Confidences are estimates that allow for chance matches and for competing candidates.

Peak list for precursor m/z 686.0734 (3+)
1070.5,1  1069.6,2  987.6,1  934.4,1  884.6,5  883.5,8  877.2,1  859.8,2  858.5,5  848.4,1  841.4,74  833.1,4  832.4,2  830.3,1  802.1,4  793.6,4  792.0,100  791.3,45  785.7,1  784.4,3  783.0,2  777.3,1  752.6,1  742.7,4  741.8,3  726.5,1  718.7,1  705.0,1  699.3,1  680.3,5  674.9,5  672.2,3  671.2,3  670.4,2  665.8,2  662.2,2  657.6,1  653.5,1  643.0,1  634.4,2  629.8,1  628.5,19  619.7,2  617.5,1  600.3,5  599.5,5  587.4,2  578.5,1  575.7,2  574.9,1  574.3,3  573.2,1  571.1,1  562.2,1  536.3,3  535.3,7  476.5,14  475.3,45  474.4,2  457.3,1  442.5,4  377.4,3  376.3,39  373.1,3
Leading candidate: [TMT6plex]-GPVVAMVWEGLNVVK[TMT6plex]
Estimated probability: 99%
Other possibilities: none
Modifications: a TMT 6/10/11-plex tag on the N-terminus and a TMT 6/10/11-plex tag on K15; Elemental formula: C90[13C]8H160N20[15N]2O23S; Calculated monoisotopic mass: 2055.1956 Da; Precursor error: +1.3 ppm; Intensity explained: 60%; Bonds covered: 8 of 14; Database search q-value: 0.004; Observed mass: 2055.198 Da
Ion assignments:
1070.5,1[b8 13C]  1069.6,2[b8]  987.6,1[?]  934.4,1[?]  884.6,5[b7 13C]  883.5,8[b7]  877.2,1[?]  859.8,2[?]  858.5,5[y6]  848.4,1[?]  841.4,74[b14^2]  833.1,4[?]  832.4,2[?]  830.3,1[?]  802.1,4[?]  793.6,4[?]  792.0,100[?]  791.3,45[b13^2]  785.7,1[?]  784.4,3[b6]  783.0,2[?]  777.3,1[?]  752.6,1[?]  742.7,4[?]  741.8,3[b12^2]  726.5,1[?]  718.7,1[?]  705.0,1[?]  699.3,1[?]  680.3,5[?]  674.9,5[?]  672.2,3[?]  671.2,3[?]  670.4,2[y4-H2O]  665.8,2[?]  662.2,2[?]  657.6,1[?]  653.5,1[?]  643.0,1[?]  634.4,2[?]  629.8,1[?]  628.5,19[b10^2]  619.7,2[?]  617.5,1[?]  600.3,5[?]  599.5,5[?]  587.4,2[?]  578.5,1[?]  575.7,2[?]  574.9,1[?]  574.3,3[y3]  573.2,1[?]  571.1,1[?]  562.2,1[?]  536.3,3[?]  535.3,7[b8^2]  476.5,14[y2 13C]  475.3,45[y2]  474.4,2[?]  457.3,1[?]  442.5,4[b7^2]  377.4,3[y1 13C]  376.3,39[y1]  373.1,3[?]

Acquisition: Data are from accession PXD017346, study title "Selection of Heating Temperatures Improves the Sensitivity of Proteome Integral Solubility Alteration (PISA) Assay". Material from Homo sapiens was analysed. The study evaluates how the choice of heating temperatures affects the sensitivity of the proteome integral solubility alteration (PISA) thermal shift assay. Human cell line lysate was treated with a ligand (here 10 mM NAD) or control, heated at selected temperatures (52 and 54 °C), and the soluble fractions were compared by TMT-based quantitative proteomics. Conditions of this sample: material: cell line lysate. Proteins were subjected to digestion with trypsin. Mass spectrometer: Orbitrap Fusion. Fragmentation method: CID. Expect fragment mass errors of up to 0.5 m/z.